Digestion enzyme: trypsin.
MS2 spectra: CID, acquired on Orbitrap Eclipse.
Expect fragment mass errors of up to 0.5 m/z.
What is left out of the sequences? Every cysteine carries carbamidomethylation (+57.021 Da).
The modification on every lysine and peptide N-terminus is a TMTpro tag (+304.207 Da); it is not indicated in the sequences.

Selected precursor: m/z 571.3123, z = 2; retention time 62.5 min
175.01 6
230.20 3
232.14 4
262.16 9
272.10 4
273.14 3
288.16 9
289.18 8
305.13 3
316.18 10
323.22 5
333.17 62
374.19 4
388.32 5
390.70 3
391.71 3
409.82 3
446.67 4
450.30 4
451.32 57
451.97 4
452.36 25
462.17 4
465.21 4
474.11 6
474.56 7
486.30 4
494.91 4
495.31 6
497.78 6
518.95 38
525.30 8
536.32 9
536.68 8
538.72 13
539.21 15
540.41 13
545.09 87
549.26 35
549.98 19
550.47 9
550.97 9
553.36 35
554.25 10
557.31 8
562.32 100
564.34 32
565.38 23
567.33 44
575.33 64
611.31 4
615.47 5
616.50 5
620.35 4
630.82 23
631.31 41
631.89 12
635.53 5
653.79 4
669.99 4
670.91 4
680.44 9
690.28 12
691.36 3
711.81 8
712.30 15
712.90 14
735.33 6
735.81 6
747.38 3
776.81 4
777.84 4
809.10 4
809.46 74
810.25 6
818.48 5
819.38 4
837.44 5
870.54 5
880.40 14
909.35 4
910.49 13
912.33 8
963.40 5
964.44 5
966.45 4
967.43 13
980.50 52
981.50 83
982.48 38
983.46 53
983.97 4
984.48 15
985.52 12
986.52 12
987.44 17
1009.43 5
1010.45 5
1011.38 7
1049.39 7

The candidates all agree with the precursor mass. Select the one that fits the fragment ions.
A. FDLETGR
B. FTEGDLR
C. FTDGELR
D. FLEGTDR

Answer: A
b and y ions matched: 13 for A, 7 for B, 7 for C and 7 for D.

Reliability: confident
Peak assignments: y2+ at 232.14; y5++ at 288.16; y3-NH3+ at 316.18; y3+ at 333.17; y4+ at 462.17; a2+ at 539.21; b2-H2O+ at 549.26; y5-H2O+ at 557.31; precursor-H2O++ at 562.32; b2+ at 567.33; y5+ at 575.33; b3+ at 680.44; y6+ at 690.28; y6+ M+1 at 691.36; b4+ at 809.46; b5+ at 910.49; b6+ at 967.43